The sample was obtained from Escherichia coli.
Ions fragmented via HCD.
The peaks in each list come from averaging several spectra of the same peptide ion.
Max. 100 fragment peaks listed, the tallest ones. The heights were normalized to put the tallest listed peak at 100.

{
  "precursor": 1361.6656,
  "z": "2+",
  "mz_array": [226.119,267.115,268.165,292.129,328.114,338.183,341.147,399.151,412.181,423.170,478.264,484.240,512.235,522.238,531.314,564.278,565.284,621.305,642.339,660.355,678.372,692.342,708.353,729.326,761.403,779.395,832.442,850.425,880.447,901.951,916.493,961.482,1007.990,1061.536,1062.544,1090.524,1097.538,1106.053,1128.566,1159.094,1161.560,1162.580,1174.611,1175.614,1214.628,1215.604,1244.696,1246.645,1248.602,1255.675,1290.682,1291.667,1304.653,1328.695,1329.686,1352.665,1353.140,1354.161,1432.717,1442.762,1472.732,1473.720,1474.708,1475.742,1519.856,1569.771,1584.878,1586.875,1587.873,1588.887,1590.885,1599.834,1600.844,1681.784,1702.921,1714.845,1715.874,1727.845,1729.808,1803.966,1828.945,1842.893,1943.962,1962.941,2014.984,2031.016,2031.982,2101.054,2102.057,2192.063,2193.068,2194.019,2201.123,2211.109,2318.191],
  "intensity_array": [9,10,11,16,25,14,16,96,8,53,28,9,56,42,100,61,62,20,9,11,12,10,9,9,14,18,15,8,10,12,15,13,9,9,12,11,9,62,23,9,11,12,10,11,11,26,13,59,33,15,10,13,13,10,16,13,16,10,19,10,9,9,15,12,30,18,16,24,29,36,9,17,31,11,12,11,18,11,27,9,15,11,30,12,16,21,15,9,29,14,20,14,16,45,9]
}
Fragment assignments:
531.314 y5
660.355 y6 +E
761.403 y7 +T
832.442 y8 +A
961.482 y9 +E
1090.524 y10 +E
1161.560 y11 +A
1248.602 y12 +S
1432.717 y14 +AI
1569.771 y15 +H
1729.808 y16 +C[+57.0215]
1842.893 y17 +L
1943.962 y18 +T
2014.984 y19 +A
1007.990 y19++
2211.109 y21 +PV
1106.053 y21++
1162.580 y22++ +L
1246.645 y24++ +PA
328.114 b3 +DDP
399.151 b4 +A
512.235 b5 +L
708.353 b7 +PV
779.395 b8 +A
880.447 b9 +T
642.339 y6-H2O
2193.068 y21-H2O
1097.538 y21-NH3++
484.240 a5
1352.665 p-H2O++
1353.140 p-NH3++
268.165 internal-PVA
Candidate: DDPALPVATLC[+57.0215]HAISAEEATEPSTVK
Confidence: 99%
Calculated mass: 2721.3167 Da
Matched intensity: 43%
Order not fixed by the main ion series: P6-V7, A13-I14, P22-K26